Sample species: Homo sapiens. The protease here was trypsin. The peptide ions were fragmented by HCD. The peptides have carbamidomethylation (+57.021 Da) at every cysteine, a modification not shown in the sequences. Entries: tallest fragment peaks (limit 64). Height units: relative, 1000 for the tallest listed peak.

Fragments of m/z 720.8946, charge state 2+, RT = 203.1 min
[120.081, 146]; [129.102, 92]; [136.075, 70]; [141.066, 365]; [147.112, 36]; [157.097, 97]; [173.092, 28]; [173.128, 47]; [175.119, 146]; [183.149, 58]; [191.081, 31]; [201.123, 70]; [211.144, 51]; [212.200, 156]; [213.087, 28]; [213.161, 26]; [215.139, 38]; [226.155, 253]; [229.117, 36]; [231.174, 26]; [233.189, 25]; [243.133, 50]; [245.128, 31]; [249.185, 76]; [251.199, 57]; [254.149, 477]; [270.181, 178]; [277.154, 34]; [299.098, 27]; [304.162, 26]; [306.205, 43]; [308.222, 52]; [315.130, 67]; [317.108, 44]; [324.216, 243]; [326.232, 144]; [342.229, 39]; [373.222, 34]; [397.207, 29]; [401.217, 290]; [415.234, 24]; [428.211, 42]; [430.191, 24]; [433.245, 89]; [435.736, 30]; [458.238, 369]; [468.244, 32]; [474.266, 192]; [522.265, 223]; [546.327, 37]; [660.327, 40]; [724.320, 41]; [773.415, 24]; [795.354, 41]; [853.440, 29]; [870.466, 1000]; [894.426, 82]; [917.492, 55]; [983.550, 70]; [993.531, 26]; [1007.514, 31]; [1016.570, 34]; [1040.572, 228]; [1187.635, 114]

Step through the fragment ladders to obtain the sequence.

Neutral mass 1439.775 Da (precursor m/z 720.8946, 2+).

y series read C-terminus first; origin at water plus a proton (19.018):
y1 175.119: +156.101 = R
y2 304.162: +129.043 = E
y4 474.266: +170.104 = a gap consistent with A + V, or G + L/I
y ion 660.327: +186.061 = a gap consistent with W, or A + D, or E + G
y ion 773.415: +113.088 = L/I
y ion 870.466: +97.051 = P
y ion 983.550: +113.084 = L/I
y ion 1040.572: +57.022 = G
y ion 1187.635: +147.063 = F
How far from the last y ion to MH+? 253.15 = a gap consistent with P + R

b ions read from the N-terminal end; the starting point is a proton (1.007):
b1 141.066: +140.059 = P with the terminal +43.01
b2 254.149: +113.083 = L/I
b3 401.217: +147.068 = F
b4 458.238: +57.021 = G

What the steps support is [Carbamyl]-PLFGLPL[186.061][170.104]ER; they leave the rest open. L stands for leucine or isoleucine, which have the same mass.

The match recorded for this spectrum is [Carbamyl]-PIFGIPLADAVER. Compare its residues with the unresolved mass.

186.061: AD, 186.064 by calculation
170.104: AV, 170.106 by calculation
Total: 1439.777 Da calculated, 1439.775 Da from the precursor.

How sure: high
Peak assignments: [(175.119, "y1"), (304.162, "y2"), (474.266, "y4"), (660.327, "y6"), (773.415, "y7"), (870.466, "y8"), (435.736, "y8(2+)"), (983.550, "y9"), (1040.572, "y10"), (1187.635, "y11"), (141.066, "b1"), (254.149, "b2"), (401.217, "b3"), (458.238, "b4"), (853.440, "y8-NH3"), (226.155, "a2"), (373.222, "a3"), (183.149, "int IP-CO"), (201.123, "int VE-CO"), (211.144, "int IP"), (229.117, "int VE"), (397.207, "int PLAD"), (415.234, "int FGIP"), (468.244, "int PLADA"), (120.081, "F immonium")]